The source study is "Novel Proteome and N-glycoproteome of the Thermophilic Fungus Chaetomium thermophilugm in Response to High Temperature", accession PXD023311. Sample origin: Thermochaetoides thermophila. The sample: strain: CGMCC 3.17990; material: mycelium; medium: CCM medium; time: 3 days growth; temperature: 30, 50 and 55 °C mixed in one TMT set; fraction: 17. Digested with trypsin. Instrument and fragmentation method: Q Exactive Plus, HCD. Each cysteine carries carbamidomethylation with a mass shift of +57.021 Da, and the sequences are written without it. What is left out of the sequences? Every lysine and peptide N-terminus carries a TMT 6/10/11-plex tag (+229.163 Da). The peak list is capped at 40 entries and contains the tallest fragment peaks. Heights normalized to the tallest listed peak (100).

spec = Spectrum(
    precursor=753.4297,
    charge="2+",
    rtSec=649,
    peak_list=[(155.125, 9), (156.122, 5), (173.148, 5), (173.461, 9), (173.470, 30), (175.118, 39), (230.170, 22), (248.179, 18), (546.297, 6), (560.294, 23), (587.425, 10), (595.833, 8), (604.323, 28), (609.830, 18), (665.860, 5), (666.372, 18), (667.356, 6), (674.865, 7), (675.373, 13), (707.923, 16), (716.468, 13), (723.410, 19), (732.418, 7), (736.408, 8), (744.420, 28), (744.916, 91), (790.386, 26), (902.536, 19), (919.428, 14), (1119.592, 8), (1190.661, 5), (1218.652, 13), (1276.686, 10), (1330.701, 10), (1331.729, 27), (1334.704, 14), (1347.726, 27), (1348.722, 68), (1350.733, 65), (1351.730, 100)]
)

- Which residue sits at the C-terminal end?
  R, arginine.

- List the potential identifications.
  KEGEGCVLR 99%

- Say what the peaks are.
  175.118 -> y1; 230.170 -> whole tag; 560.294 -> b6^2; 587.425 -> b1; 604.323 -> y5; 609.830 -> b7^2; 666.372 -> b8^2; 716.468 -> b2; 744.420 -> p-18^2; 744.916 -> p-17^2; 790.386 -> y7; 902.536 -> b4; 919.428 -> y8; 1119.592 -> b6; 1190.661 -> a7; 1218.652 -> b7; 1331.729 -> b8

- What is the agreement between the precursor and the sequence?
  The calculated m/z equals 753.4291; accordingly, the error equals +0.7 ppm.

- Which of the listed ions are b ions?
  b1, b2, b4, b6, b7 and b8.